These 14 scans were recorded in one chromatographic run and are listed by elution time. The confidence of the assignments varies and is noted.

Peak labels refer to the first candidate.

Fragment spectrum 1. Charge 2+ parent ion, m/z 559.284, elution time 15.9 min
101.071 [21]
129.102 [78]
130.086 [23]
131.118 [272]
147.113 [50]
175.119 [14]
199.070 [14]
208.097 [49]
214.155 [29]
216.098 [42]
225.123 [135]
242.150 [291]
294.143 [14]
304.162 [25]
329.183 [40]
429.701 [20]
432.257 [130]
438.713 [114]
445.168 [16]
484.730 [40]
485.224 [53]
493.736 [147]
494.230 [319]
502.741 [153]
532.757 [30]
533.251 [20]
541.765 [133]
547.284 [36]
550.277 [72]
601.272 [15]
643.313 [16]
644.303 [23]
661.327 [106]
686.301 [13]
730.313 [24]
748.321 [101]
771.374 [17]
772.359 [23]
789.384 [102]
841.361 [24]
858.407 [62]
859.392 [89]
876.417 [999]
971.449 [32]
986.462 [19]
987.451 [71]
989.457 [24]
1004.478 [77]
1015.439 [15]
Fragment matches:
101.071: Q immonium
129.102: y(1)-18
130.086: y(1)-17
147.113: y(1)
214.155: a(2)
216.098: int QS
225.123: b(2)-17
242.150: b(2)
329.183: b(3)
432.257: y(3)
438.713: y(7)(2+)
445.168: int SQND
493.736: y(8)-18(2+)
494.230: y(8)-17(2+)
502.741: y(8)(2+)
547.284: y(4)
550.277: parent-18(2+)
643.313: y(5)-18
644.303: y(5)-17
661.327: y(5)
771.374: y(6)-18
772.359: y(6)-17
789.384: y(6)
858.407: y(7)-18
859.392: y(7)-17
876.417: y(7)
971.449: b(8)
986.462: y(8)-18
987.451: y(8)-17
1004.478: y(8)
Match: IQSQNDREK
Confidence in the match: firm
Intensity explained: 79%

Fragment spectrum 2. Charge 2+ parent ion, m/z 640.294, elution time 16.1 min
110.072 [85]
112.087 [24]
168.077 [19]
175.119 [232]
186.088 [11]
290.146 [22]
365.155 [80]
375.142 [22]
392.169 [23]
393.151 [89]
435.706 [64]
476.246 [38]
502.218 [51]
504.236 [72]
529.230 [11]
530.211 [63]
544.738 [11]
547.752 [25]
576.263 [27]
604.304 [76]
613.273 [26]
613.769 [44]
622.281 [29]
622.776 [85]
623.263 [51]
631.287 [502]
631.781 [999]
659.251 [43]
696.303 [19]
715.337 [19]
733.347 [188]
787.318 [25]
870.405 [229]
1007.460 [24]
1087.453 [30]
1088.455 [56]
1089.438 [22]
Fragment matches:
110.072: H immonium
112.087: R-17 immonium
168.077: b(2)-18
175.119: y(1)
186.088: b(2)
290.146: y(2)
392.169: b(4)-18
393.151: b(4)-17
435.706: y(7)(2+)
476.246: y(4)
504.236: y(8)(2+)
529.230: b(5)-18
530.211: b(5)-17
547.752: y(9)(2+)
576.263: y(10)(2+)
604.304: y(5)
631.287: parent-18(2+)
631.781: parent-17(2+)
659.251: b(6)-17
715.337: y(6)-18
733.347: y(6)
787.318: b(7)-17
870.405: y(7)
1007.460: y(8)
1087.453: b(10)-18
Match: QGSHHEQSVDR
Confidence in the match: fair
Could also be: QGSHHEQSVN[Deamidated]R [speculative]
More than one peptide fits the precursor and some of the fragments.

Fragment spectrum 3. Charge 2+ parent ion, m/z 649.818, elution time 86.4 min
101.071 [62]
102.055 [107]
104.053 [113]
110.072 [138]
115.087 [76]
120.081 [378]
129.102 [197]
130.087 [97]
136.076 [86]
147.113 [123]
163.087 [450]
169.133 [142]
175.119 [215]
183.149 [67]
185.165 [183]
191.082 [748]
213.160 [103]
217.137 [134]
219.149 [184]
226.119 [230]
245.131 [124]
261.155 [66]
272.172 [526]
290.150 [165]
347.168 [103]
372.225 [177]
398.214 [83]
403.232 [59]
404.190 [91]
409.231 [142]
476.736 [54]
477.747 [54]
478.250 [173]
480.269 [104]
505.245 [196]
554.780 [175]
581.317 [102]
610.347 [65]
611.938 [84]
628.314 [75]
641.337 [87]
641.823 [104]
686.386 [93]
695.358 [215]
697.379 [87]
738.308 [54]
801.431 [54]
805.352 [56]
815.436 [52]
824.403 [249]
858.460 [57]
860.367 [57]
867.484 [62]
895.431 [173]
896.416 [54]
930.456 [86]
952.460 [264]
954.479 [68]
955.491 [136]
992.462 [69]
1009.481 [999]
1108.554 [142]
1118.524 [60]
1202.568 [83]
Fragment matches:
102.055: E immonium
110.072: H immonium
120.081: F immonium
163.087: a(1)
175.119: y(1)
191.082: b(1)
272.172: y(2)
290.150: b(2)
347.168: b(3)
404.190: b(4)
409.231: y(3)
476.736: y(9)(2+)
480.269: y(4)
505.245: y(10)(2+)
554.780: y(11)(2+)
581.317: y(5)
695.358: y(6)
824.403: y(7)
895.431: y(8)
952.460: y(9)
992.462: y(10)-17
1009.481: y(10)
1108.554: y(11)
Match: [Carbamyl]-FVGGAENTAHPR
Confidence in the match: firm
Intensity explained: 59%

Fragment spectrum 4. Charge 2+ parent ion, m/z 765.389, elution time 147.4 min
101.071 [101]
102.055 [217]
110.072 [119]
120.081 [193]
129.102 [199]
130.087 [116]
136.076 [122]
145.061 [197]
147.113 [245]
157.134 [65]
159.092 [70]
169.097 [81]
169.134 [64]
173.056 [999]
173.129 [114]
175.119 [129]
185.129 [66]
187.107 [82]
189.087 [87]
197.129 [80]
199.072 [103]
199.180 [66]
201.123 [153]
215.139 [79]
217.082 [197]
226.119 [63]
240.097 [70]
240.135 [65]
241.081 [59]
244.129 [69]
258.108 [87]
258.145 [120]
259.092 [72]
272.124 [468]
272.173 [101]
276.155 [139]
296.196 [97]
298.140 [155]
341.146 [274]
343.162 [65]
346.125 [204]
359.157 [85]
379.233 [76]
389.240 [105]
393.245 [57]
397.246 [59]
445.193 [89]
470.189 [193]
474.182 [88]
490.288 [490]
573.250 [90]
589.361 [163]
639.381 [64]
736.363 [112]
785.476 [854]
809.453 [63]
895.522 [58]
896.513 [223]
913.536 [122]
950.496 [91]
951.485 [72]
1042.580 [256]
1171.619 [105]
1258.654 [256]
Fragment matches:
101.071: Q immonium
102.055: E immonium
129.102: y(1)-18
130.087: y(1)-17
145.061: a(1)
147.113: y(1)
169.097: int VS-18
169.134: int PV-28
173.056: b(1)
173.129: int VT-28
187.107: int VS
189.087: int SE-28
197.129: int PV
199.072: int SE-18
201.123: int VT
215.139: int TL
217.082: int SE
226.119: int QP
240.097: int EQ-18
241.081: int EE-18
244.129: a(2)
258.108: int EQ
258.145: y(2)-18
259.092: int EE
272.124: b(2)
276.155: y(2)
296.196: int PVV
341.146: b(3)-18
346.125: int SEE
359.157: b(3)
389.240: y(3)
393.245: y(7)(2+)
397.246: int PVVT
445.193: int VSEE
470.189: b(4)-18
474.182: int SEEQ
490.288: y(4)
589.361: y(5)
785.476: y(7)
895.522: y(8)-18
896.513: y(8)-17
913.536: y(8)
1042.580: y(9)
1171.619: y(10)
1258.654: y(11)
Match: [Carbamyl]-EVSEEQPVVTLEK
Confidence in the match: firm
Intensity explained: 82%

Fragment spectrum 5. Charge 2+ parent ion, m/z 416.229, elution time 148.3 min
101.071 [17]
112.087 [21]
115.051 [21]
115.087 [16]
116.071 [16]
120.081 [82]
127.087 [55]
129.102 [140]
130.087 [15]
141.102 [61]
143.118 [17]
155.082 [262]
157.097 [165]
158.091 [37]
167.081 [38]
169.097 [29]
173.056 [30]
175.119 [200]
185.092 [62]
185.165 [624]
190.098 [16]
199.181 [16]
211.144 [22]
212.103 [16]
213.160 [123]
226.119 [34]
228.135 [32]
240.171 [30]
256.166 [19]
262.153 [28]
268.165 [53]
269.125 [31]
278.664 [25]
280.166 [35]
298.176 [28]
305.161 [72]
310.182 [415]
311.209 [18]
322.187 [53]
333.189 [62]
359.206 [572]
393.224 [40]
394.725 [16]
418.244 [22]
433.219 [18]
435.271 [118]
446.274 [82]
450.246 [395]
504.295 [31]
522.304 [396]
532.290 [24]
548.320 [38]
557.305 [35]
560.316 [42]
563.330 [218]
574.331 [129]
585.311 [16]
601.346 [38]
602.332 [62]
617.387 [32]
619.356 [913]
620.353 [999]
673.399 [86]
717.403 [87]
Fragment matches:
112.087: R-17 immonium
115.051: b(1)
120.081: F immonium
158.091: y(1)-17
175.119: y(1)
212.103: b(2)
228.135: int GLG
268.165: int PGL
269.125: b(3)
305.161: y(2)-17
322.187: y(2)
359.206: y(7)(2+)
393.224: y(3)
433.219: y(4)-17
450.246: y(4)
563.330: y(5)
620.353: y(6)
717.403: y(7)
Match: [Carbamyl]-APGLGAFR
Confidence in the match: firm
Intensity explained: 40%

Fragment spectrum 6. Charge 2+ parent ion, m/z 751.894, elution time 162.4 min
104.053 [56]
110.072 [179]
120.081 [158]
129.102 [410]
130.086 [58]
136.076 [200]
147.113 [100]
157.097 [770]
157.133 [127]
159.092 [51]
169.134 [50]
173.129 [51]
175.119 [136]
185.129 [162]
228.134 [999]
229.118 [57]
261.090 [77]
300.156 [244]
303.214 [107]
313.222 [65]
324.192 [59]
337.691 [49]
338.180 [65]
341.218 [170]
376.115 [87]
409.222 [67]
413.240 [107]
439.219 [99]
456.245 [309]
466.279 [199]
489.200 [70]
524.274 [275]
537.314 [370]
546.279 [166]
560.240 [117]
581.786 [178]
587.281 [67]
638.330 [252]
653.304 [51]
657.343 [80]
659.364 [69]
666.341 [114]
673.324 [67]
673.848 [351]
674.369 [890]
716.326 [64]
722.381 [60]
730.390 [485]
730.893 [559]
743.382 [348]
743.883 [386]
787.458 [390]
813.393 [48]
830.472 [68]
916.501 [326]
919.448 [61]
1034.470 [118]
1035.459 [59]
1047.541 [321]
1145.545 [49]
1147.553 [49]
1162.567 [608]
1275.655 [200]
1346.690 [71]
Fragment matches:
104.053: M immonium
110.072: H immonium
129.102: a(1)
130.086: y(1)-17
136.076: Y immonium
147.113: y(1)
157.097: b(1)
157.133: int AL-28
185.129: int AL
228.134: b(2)
229.118: int LD
261.090: int ME
300.156: int ALD
303.214: y(2)
313.222: a(3)
341.218: b(3)
376.115: int DME
456.245: b(4)
466.279: y(3)
489.200: int LDME
524.274: y(8)(2+)
537.314: y(4)
581.786: y(9)(2+)
587.281: b(5)
638.330: y(10)(2+)
657.343: y(5)-17
673.848: y(11)(2+)
674.369: y(5)
716.326: b(6)
743.382: parent-17(2+)
743.883: parent-17(2+)+i
787.458: y(6)
916.501: y(7)
1047.541: y(8)
1145.545: y(9)-17
1162.567: y(9)
1275.655: y(10)
1346.690: y(11)
Match: [Carbamyl]-LALDMEIHAYRK
Confidence in the match: firm
Intensity explained: 76%

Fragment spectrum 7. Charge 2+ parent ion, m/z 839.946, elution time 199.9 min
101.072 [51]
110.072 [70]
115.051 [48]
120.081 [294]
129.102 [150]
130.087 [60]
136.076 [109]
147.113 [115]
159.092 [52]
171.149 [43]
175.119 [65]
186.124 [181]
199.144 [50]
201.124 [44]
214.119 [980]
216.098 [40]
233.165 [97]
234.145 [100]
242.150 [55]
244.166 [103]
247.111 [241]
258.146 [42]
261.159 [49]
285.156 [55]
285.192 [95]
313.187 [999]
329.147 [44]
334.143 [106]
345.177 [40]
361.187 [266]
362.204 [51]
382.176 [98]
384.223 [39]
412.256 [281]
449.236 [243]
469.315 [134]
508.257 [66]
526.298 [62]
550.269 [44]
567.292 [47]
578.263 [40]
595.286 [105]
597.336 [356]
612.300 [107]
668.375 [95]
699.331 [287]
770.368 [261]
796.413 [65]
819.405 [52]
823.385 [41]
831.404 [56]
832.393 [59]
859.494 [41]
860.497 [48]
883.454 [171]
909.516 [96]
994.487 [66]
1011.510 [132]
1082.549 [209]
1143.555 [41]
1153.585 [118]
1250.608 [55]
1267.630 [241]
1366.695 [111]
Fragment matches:
101.072: Q immonium
115.051: b(1)
129.102: y(1)-18
130.087: y(1)-17
136.076: Y immonium
147.113: y(1)
171.149: int VV-28
186.124: a(2)
199.144: int VV
214.119: b(2)
216.098: int SQ
234.145: y(2)
242.150: int QL
285.156: int VNA
285.192: a(3)
313.187: b(3)
345.177: y(3)-17
362.204: y(3)
384.223: int VVNA
412.256: b(4)
449.236: y(4)
526.298: b(5)
597.336: b(6)
612.300: y(5)
668.375: b(7)
699.331: y(6)
770.368: y(7)
883.454: y(8)
909.516: b(9)
994.487: y(9)-17
1011.510: y(9)
1082.549: y(10)
1153.585: y(11)
1250.608: y(12)-17
1267.630: y(12)
1366.695: y(13)
Match: [Carbamyl]-AVVVNAAQLASYSQSK
Confidence in the match: firm
Intensity explained: 72%

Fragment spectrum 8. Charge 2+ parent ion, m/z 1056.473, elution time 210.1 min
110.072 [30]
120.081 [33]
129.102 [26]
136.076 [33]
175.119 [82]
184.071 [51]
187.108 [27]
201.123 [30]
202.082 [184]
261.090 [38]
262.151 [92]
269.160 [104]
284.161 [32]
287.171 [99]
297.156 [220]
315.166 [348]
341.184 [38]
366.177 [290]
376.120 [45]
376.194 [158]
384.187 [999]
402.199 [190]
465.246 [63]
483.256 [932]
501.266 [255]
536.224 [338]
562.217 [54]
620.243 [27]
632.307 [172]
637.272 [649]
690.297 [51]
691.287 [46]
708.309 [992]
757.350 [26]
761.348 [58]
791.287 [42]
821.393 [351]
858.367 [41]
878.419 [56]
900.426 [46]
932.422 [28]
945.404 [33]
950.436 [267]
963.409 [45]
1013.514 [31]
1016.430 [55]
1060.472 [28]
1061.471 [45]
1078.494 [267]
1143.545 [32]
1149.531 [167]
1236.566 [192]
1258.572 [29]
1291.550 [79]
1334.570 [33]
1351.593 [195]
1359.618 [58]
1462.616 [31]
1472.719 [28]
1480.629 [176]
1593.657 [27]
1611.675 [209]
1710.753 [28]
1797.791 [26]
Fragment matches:
175.119: y(1)
184.071: b(2)-18
187.108: int SV
201.123: int LS
202.082: b(2)
261.090: int ME
262.151: y(2)
287.171: a(3)
297.156: b(3)-18
315.166: b(3)
376.194: y(3)
384.187: b(4)-18
402.199: b(4)
483.256: b(5)-18
501.266: b(5)
536.224: y(4)
620.243: y(5)-17
632.307: b(6)
637.272: y(5)
690.297: y(6)-18
691.287: y(6)-17
708.309: y(6)
761.348: b(7)
821.393: y(7)
858.367: b(8)-18
932.422: y(8)-18
945.404: b(9)-18
950.436: y(8)
963.409: b(9)
1016.430: b(10)-18
1061.471: y(9)-17
1078.494: y(9)
1149.531: y(10)
1236.566: y(11)
1291.550: b(12)
1334.570: y(12)-17
1351.593: y(12)
1462.616: y(13)-18
1480.629: y(13)
1593.657: y(14)-18
1611.675: y(14)
1710.753: y(15)
Match: [Carbamyl]-GTLSVMEDSAQEIATC[Carbamidomethyl]NSR
Confidence in the match: firm
Intensity explained: 88%

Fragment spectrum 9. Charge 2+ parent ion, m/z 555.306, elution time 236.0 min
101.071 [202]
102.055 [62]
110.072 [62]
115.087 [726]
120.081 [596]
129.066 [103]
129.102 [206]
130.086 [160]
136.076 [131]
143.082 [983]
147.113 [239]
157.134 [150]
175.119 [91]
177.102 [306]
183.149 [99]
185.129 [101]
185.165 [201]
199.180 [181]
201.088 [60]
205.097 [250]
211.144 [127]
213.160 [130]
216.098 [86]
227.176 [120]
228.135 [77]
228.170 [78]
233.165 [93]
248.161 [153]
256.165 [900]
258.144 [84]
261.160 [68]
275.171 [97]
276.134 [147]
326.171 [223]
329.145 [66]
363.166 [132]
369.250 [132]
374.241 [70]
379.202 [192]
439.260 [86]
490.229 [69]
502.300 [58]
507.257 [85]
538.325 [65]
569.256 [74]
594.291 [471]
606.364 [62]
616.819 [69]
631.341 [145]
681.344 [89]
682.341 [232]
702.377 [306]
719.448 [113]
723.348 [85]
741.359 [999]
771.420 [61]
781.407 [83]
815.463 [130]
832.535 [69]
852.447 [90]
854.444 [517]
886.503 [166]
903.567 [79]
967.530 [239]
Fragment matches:
101.071: Q immonium
115.087: a(1)
120.081: F immonium
129.102: y(1)-18
130.086: y(1)-17
143.082: b(1)
147.113: y(1)
199.180: int LI-28
216.098: int SQ
227.176: int LI
228.170: a(2)
233.165: int IF-28
248.161: y(2)
256.165: b(2)
261.160: int IF
363.166: int FSQ
369.250: b(3)
374.241: int LIF
379.202: y(3)
490.229: y(4)-17
507.257: y(4)
594.291: y(5)
723.348: y(6)-18
741.359: y(6)
854.444: y(7)
967.530: y(8)
Match: [Carbamyl]-VLIFSQMTK
Confidence in the match: firm
Intensity explained: 63%
Probably co-isolated: GFALLNFVVK/2 at m/z 554.33, with b(2) 205.097, b(3) 276.134, b(5) 502.300, y(5) 606.364, y(6) 719.448, y(7) 832.535, y(8) 903.567

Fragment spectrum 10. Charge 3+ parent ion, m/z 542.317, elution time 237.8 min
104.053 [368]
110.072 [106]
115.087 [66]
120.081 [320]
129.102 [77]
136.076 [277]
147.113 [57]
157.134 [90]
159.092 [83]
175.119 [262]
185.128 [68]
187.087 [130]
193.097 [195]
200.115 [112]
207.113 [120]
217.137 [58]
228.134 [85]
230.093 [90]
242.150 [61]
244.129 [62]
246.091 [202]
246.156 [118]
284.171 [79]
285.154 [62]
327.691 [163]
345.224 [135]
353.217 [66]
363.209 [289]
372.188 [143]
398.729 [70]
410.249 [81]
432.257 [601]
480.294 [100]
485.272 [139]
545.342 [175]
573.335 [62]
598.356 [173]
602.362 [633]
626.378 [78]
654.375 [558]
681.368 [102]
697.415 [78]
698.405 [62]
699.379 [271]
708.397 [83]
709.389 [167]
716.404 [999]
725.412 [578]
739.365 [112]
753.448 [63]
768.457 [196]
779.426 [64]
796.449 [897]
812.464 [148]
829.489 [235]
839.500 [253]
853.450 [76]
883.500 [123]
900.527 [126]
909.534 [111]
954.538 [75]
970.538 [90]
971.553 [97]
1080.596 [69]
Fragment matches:
104.053: M immonium
157.134: int LA-28
175.119: y(1)
185.128: int LA
200.115: b(1)
228.134: int LN
246.156: y(2)
285.154: int LNG
327.691: b(5)(2+)
345.224: y(3)
363.209: b(6)(2+)
372.188: int NGLS
398.729: b(7)(2+)
410.249: b(3)
432.257: y(4)
545.342: y(5)
602.362: y(6)
626.378: a(5)
654.375: b(5)
697.415: a(6)
699.379: y(7)-17
716.404: y(7)
725.412: b(6)
768.457: a(7)
779.426: b(7)-17
796.449: b(7)
812.464: y(8)-17
829.489: y(8)
883.500: y(9)-17
900.527: y(9)
909.534: b(8)
954.538: y(10)-17
1080.596: b(10)
Match: [Carbamyl]-RPLMLAALNGLSVAR
Confidence in the match: firm
Intensity explained: 69%

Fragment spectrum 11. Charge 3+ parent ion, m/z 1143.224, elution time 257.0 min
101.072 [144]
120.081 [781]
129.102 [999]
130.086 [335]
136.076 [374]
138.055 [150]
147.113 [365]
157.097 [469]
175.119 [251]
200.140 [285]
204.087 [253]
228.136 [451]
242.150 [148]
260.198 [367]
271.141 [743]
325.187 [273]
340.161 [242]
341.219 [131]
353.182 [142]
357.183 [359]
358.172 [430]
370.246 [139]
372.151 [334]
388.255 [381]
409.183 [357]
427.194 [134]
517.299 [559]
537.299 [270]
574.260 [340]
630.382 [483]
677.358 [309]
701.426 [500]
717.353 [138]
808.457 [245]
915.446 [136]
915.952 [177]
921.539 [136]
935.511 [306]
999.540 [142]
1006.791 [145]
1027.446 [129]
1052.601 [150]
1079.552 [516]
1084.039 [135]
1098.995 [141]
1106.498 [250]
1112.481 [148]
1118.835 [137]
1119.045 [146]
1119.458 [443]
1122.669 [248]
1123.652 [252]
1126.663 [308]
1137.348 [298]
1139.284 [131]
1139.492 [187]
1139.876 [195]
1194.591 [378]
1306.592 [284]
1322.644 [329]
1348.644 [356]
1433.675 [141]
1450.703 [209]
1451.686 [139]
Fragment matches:
101.072: Q immonium
120.081: F immonium
129.102: a(1)
130.086: y(1)-17
147.113: y(1)
157.097: b(1)
200.140: int NL-28
228.136: int NL
242.150: int LQ
260.198: y(2)
271.141: b(2)
340.161: b(3)-18
358.172: b(3)
370.246: y(3)-18
372.151: int QQD
388.255: y(3)
517.299: y(4)
630.382: y(5)
701.426: y(6)
717.353: y(13)-17(2+)
935.511: y(8)
1079.552: y(10)
1194.591: y(11)
1322.644: y(12)
1433.675: y(13)-17
1450.703: y(13)
Match: [Carbamyl]-INSC[Carbamidomethyl]FSANTVEEIIENLQQDGSSFALEQLK
Confidence in the match: good
Intensity explained: 55%

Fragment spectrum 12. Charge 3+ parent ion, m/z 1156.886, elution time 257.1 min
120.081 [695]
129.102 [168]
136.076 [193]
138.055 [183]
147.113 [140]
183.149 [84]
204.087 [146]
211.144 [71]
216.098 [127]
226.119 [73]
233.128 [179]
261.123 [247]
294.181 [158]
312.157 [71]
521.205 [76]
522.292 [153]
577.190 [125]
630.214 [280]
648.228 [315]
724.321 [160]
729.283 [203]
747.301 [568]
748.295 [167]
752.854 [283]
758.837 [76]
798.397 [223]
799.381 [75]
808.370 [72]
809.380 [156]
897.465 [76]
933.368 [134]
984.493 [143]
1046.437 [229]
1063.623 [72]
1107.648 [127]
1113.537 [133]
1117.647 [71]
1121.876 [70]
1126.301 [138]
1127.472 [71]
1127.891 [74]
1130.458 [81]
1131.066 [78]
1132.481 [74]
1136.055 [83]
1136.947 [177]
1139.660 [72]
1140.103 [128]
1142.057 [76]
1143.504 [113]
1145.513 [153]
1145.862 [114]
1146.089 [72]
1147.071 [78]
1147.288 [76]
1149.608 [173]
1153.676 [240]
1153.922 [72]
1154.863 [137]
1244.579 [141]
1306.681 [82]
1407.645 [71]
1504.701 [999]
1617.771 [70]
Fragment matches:
120.081: F immonium
129.102: y(1)-18
136.076: Y immonium
147.113: y(1)
183.149: int LP-28
211.144: int LP
216.098: int NT
233.128: int PY-28
261.123: int PY
294.181: y(2)
521.205: int PYME
522.292: y(4)
577.190: b(5)
630.214: b(6)-18
648.228: b(6)
729.283: b(7)-18
747.301: b(7)
752.854: y(12)(2+)
798.397: y(6)
897.465: y(7)
933.368: b(9)
984.493: y(8)
1046.437: b(10)
1113.537: y(9)
1244.579: y(10)
1407.645: y(11)
1504.701: y(12)
1617.771: y(13)
Match: EDTC[Carbamidomethyl]AAVGEISVNTSVAFLPYMESVFEEVFK
Confidence in the match: firm
Intensity explained: 62%

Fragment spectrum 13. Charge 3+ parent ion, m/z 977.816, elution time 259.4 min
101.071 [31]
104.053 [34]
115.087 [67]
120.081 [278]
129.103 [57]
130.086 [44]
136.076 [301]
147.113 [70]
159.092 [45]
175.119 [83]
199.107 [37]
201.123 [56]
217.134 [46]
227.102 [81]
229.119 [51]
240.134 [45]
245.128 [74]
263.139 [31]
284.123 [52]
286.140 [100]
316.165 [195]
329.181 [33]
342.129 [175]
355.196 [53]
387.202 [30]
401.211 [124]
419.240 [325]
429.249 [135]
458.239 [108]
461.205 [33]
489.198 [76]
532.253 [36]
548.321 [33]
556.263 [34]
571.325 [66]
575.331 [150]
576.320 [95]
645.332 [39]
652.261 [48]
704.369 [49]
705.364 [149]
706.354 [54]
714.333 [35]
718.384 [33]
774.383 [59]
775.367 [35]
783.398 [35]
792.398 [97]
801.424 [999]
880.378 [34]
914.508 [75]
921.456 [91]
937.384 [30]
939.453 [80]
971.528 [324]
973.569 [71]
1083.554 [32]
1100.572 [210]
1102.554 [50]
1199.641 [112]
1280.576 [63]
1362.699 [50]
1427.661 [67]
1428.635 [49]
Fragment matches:
115.087: a(1)
120.081: F immonium
136.076: Y immonium
175.119: y(1)
199.107: int PE-28
201.123: int VE-28
217.134: int PF-28
227.102: int PE
229.119: int VE
240.134: b(2)
245.128: int PF
263.139: int YV
284.123: int PEG
286.140: int VEG
316.165: int PFA
342.129: int PED
387.202: b(3)
401.211: y(7)(2+)
419.240: y(3)
429.249: int PFAL
458.239: b(4)
461.205: int ESFP
489.198: int FPED
571.325: b(5)
575.331: y(5)
576.320: int PFALF
652.261: int PEDFY
704.369: y(6)
705.364: int PFALFE
718.384: b(6)
801.424: y(7)
914.508: y(8)
971.528: y(9)
1083.554: y(10)-17
1100.572: y(10)
1199.641: y(11)
1362.699: y(12)
Match: [Carbamyl]-VPFALFESFPEDFYVEGLPEGVPFR
Confidence in the match: firm
Intensity explained: 78%

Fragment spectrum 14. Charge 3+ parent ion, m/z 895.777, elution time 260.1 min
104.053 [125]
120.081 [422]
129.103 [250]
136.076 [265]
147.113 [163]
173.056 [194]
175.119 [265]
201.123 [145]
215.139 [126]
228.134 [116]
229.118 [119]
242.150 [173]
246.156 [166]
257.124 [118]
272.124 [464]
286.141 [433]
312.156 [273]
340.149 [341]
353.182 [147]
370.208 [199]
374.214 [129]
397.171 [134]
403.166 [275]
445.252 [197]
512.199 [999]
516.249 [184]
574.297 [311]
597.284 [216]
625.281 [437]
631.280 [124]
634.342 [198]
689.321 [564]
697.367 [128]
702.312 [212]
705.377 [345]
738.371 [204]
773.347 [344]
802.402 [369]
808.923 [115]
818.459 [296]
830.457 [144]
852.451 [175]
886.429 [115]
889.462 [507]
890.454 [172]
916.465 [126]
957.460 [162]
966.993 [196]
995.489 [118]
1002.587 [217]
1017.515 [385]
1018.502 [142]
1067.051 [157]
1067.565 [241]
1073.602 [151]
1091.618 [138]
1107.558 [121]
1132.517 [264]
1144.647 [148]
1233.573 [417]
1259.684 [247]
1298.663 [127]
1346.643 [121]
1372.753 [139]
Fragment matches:
104.053: M immonium
175.119: y(1)
246.156: y(2)
286.141: int DIG
312.156: a(3)
340.149: b(3)
370.208: int LQQ
374.214: y(3)
397.171: b(4)
445.252: y(4)
512.199: b(5)
574.297: y(5)
597.284: a(6)
625.281: b(6)
689.321: y(6)
738.371: b(7)
802.402: y(7)
1017.515: y(9)
1107.558: b(10)
1132.517: y(10)
1233.573: y(11)
1346.643: y(12)
Match: [Gln->pyro-Glu]-QDIGDILQQIMTITDQSLDEAQAR
Confidence in the match: firm
Intensity explained: 44%

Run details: Sample species: Homo sapiens. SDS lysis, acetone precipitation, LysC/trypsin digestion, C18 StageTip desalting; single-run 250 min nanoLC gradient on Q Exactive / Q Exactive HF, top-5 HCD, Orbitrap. Digested with trypsin. Fragmentation mode: HCD.